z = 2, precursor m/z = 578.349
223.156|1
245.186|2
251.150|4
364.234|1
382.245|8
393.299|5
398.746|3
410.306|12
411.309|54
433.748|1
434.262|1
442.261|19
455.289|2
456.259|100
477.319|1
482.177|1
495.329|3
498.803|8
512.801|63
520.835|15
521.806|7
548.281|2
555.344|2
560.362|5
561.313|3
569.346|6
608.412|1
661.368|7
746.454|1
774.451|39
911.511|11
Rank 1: DRYLLLHLL
Certainty: 99%
PTMs: none | Theoretical neutral mass: 1154.6812 Da | Intensity explained: 68% | Backbone bonds with an ion: 6 of 8 | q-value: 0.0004 | Order taken from the database: R2-L4
Matched peaks: internal LH-CO at 223.156 | y2 at 245.186 | internal LH at 251.150 | y3-H2O at 364.234 | y3 at 382.245 | b7++ at 456.259 | y4-H2O at 477.319 | y4 at 495.329 | b8++ at 512.801 | y8++ at 520.835 | b4 at 548.281 | parent-H2O++ at 569.346 | y5 at 608.412 | b5 at 661.368 | a6 at 746.454 | b6 at 774.451 | b7 at 911.511

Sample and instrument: Taxon: Homo sapiens. Sample details: material: peripheral blood mononuclear cells; clinical group: acute myeloid leukemia; extract: HLA-bound peptides (immunoprecipitation). There was no protease digestion in this experiment. Fragmented by CID.